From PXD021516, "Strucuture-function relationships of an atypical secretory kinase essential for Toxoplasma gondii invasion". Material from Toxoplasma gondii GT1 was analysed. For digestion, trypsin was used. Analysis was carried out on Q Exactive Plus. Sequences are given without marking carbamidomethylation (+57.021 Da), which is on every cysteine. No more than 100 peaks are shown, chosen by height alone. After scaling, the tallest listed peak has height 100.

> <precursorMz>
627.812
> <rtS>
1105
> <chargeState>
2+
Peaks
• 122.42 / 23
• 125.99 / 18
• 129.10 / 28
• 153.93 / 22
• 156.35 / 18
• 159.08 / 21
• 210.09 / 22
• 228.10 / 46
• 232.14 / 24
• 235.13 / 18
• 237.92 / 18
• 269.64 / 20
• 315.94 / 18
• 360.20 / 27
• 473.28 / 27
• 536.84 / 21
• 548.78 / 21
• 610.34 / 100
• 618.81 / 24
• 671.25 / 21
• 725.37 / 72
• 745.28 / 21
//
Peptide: GTSANVDHLQGR
Reliability: very strong
Modifications: none; Monoisotopic mass: 1253.6113 Da; Backbone bonds with an ion: 6 of 11; Protein's organism: Toxoplasma gondii; Observed mass: 1253.609 Da; Residues the ladder does not order: G1-T2, S3-V6, G11-R12
Matched peaks: y(2) 232.14, y(3) 360.20, y(4) 473.28, y(5) 610.34, y(6) 725.37, y(10)^2+ 548.78, b(2) 159.08, b(3)-18 228.10, parent-18^2+ 618.81